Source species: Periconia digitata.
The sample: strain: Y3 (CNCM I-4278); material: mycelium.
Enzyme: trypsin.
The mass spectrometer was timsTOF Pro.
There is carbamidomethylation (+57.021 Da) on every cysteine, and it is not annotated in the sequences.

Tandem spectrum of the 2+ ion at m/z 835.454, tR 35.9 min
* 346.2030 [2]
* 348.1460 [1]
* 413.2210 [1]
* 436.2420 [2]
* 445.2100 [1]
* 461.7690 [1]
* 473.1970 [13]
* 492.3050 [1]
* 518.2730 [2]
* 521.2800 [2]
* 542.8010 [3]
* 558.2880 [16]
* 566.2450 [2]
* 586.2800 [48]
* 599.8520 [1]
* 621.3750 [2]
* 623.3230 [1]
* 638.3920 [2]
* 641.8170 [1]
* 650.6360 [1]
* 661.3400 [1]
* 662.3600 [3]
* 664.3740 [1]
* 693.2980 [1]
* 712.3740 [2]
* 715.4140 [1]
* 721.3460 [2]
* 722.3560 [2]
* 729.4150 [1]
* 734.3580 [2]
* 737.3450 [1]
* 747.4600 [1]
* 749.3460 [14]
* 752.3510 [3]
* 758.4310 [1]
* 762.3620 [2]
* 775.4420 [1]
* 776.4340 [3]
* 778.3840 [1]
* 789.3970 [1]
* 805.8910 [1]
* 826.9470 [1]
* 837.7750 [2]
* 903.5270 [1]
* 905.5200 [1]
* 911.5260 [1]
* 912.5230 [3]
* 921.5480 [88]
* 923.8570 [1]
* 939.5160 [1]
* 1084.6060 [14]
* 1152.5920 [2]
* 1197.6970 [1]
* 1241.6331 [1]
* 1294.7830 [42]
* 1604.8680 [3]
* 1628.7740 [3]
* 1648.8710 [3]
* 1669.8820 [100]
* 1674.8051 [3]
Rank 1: [-17.0265]-QTYPLYPSVQHLLK
Match confidence: 90%
Modified residues: cyclisation to pyroglutamate on the N-terminus | Elemental formula: C80H120N18O21 | Calculated mass: 1668.8875 Da | Explained intensity: 73% | Bonds covered: 5 of 13 | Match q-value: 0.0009
Fragment ions:
348.15,a3
473.20,b4
542.80,y9^2
558.29,a5
586.28,b5
621.38,y5-NH3
638.39,y5
662.36,int. PSVQHL
721.35,a6
729.42,y12^2
749.35,b6
826.95,prec-NH3^2
903.53,y8-H2O
921.55,y8
1084.61,y9
1197.70,y10
1669.88,prec